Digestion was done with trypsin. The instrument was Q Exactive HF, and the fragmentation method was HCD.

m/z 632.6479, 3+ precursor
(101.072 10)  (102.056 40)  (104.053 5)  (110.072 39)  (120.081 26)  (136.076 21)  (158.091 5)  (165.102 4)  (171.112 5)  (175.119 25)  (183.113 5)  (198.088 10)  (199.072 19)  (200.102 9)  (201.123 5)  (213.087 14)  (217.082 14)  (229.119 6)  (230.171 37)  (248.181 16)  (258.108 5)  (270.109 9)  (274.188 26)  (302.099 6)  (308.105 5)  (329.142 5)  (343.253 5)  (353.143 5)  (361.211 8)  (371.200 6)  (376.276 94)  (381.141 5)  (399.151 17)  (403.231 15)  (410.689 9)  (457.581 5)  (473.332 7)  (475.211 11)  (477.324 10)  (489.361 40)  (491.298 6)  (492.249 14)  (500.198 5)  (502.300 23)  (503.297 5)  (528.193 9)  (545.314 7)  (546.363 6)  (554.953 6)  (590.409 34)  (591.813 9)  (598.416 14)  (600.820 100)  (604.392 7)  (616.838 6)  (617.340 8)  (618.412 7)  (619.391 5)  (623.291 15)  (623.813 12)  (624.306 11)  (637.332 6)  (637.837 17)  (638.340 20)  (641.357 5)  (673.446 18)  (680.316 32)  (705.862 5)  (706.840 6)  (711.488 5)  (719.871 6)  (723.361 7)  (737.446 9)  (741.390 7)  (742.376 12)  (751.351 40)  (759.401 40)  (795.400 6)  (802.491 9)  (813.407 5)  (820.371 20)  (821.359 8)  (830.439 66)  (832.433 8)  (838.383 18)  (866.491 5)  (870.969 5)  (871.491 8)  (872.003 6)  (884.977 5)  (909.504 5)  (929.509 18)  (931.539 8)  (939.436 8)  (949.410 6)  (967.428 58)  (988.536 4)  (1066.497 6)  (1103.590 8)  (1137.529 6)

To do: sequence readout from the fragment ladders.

The neutral mass of the precursor (m/z 632.6479, 3+) is 1894.922 Da.

y ladder as read from the C-terminus, with water plus a proton (19.018) as the base:
y1 175.119: +156.101 = R
y2 274.188: +99.069 = V
y3 403.231: +129.043 = E
y4 502.300: +99.069 = V
y6 759.401: +257.101 = maybe A + W, or C(+57.02) + P, or E + Q; order not shown
y7 830.439: +71.038 = A
y8 929.509: +99.070 = V
End of the y ladder to MH+: 966.42 = a stretch of undetermined residues

From the N-terminus, the b series, with one proton (1.007) as its origin:
b1 361.211: +360.204 = M with the terminal +229.16
b2 492.249: +131.038 = M
b3 623.291: +131.042 = M
b4 680.316: +57.025 = G
b5 751.351: +71.035 = A
b6 838.383: +87.032 = S
b7 967.428: +129.045 = E
b8 1066.497: +99.069 = V
b9 1137.529: +71.032 = A

Combined: (tmt)-MMMGASEVA(257.101 Da)VEVR. These steps give only the mass of each gap.

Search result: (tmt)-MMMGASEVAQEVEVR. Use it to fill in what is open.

257.101 = QE (calculated 257.101)
Calculated mass 1894.915 Da; observed 1894.922 Da.

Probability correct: 0.99
Assigned peaks:
y1: 175.119
y2: 274.188
y3: 403.231
y4: 502.300
y6: 759.401
y7: 830.439
y8: 929.509
b1: 361.211
b2: 492.249
b3: 623.291
b4: 680.316
b5: 751.351
b6: 838.383
b7: 967.428
b8: 1066.497
b9: 1137.529
y1-NH3: 158.091
y6-H2O: 741.390
y6-NH3: 742.376
y6-H2O++: 371.200
y7-NH3: 813.407
b6-H2O: 820.371
b7-H2O: 949.410
a5: 723.361
a7: 939.436
immonium Q: 101.072
immonium E: 102.056
immonium M: 104.053
tag ion: 230.171